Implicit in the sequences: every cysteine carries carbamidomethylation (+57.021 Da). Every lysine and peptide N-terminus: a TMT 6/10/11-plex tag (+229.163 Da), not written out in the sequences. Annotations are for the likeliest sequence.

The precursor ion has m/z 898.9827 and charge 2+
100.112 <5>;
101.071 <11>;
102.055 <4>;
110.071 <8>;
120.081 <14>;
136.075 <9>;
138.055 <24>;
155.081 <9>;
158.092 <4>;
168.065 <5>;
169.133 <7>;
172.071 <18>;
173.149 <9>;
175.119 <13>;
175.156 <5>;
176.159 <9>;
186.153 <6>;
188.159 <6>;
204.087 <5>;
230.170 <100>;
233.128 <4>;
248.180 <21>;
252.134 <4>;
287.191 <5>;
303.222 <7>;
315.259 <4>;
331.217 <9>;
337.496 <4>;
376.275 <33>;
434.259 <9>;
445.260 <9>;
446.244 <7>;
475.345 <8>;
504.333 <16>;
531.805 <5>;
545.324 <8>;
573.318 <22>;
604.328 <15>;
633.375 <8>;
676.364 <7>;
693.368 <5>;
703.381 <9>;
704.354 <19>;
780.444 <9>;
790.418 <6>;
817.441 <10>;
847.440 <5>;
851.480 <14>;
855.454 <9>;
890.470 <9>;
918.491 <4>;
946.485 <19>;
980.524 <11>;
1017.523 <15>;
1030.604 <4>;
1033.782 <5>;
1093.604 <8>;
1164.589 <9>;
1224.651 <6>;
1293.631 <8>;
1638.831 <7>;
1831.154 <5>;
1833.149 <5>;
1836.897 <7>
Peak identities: {"y1 +K": 376.28, "y2 +Q": 504.33, "y3 +E": 633.38, "y4 +F": 780.44, "y5 +A": 851.48, "y6 +E": 980.52, "y7 +L": 1093.60, "y8 +M": 1224.65, "b1 +T": 331.22, "b2 +N": 445.26, "b3 +Q": 573.32, "b4 +M": 704.35, "b5 +L": 817.44, "b6 +E": 946.49, "b7 +A": 1017.52, "b8 +F": 1164.59, "b9 +E": 1293.63, "a1": 303.22, "a3": 545.32, "a4": 676.36, "a6": 918.49, "precursor-NH3++": 890.47, "imm. Q": 101.07, "imm. E": 102.06, "imm. F": 120.08, "whole tag": 230.17}
Peptide call: TNQMLEAFEQK
How sure: 0.99
Other contenders: n/a
Chemical formula: C73[13C]8H131N17[15N]2O24S
Mass error: -2.0 ppm
Explained intensity: 57%
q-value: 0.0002
From protein: N-acetylneuraminate lyase (Npl, Q9DCJ9)
Location: 227-237
Neutral mass: 1795.951 Da
Stretches of unproven order: none

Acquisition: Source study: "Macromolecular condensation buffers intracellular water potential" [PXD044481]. In terms of species, the sample is from Mus musculus. Lysis in urea, Lys-C/trypsin digestion, TMT10plex labelling, pooled, basic pH reverse-phase fractionation into 18 fractions, nanoLC-MS/MS on Q Exactive Plus, data-dependent acquisition. Experimental condition: material: primary lung fibroblasts; tmt channels: control, hypoosmotic, hyperosmotic, low temperature, high temperature (duplicates) mixed in one run. The protease used was trypsin. Acquired with HCD fragmentation.